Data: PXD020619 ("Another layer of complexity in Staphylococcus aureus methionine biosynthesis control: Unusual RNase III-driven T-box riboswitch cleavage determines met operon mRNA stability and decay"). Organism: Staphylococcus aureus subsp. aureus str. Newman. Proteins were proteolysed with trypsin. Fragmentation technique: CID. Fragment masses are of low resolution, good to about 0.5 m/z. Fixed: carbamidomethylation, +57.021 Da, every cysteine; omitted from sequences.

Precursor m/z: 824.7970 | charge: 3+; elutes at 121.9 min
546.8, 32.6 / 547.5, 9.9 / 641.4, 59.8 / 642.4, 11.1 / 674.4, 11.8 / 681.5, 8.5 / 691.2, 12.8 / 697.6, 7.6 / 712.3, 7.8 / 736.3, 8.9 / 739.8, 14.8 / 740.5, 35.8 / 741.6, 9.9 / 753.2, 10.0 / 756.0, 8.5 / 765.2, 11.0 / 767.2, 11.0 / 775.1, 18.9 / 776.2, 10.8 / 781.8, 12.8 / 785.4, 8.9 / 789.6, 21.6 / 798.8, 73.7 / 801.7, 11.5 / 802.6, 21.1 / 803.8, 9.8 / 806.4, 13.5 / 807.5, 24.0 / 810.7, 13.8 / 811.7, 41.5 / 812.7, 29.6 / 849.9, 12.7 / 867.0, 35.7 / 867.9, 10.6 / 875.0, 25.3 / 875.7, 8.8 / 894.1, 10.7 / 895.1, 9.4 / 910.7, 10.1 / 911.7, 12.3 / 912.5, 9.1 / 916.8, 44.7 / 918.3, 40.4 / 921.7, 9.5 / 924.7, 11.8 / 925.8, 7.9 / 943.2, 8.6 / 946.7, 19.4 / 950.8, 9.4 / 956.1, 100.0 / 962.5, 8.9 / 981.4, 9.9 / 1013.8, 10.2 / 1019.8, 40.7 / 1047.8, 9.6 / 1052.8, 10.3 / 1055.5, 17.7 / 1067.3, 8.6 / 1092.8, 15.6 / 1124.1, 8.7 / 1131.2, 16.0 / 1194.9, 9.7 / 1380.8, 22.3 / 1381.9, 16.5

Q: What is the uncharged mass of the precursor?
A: M = (m/z − 1.00728) × 3 = 2471.369 Da.

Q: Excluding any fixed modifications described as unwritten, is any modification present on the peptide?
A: Yes, this peptide carries a heavy SILAC label on K24.

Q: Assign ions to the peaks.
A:
m/z 641.4: y6
m/z 740.5: y7 +V
m/z 811.7: y8 +A
m/z 924.7: y9 +I
m/z 1092.8: y11 +PA
m/z 1067.3: y21²⁺
m/z 1124.1: y22²⁺ +L
m/z 946.7: b9
m/z 1047.8: b10 +T
m/z 1194.9: b11 +F
m/z 1380.8: b13 +GE
m/z 691.2: b13²⁺
m/z 739.8: b14²⁺ +P
m/z 775.1: b15²⁺ +A
m/z 867.0: b17²⁺ +IA
m/z 916.8: b18²⁺ +V
m/z 1131.2: b22²⁺
m/z 956.1: b19-H2O²⁺
m/z 642.4: y6 iso1
m/z 741.6: y7 iso1
m/z 925.8: y9 iso1
m/z 1381.9: b13 iso1

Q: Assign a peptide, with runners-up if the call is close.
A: IILIGEHAVTFGEPAIAVPFNAGK[Label:13C(6)15N(2)], probability 0.99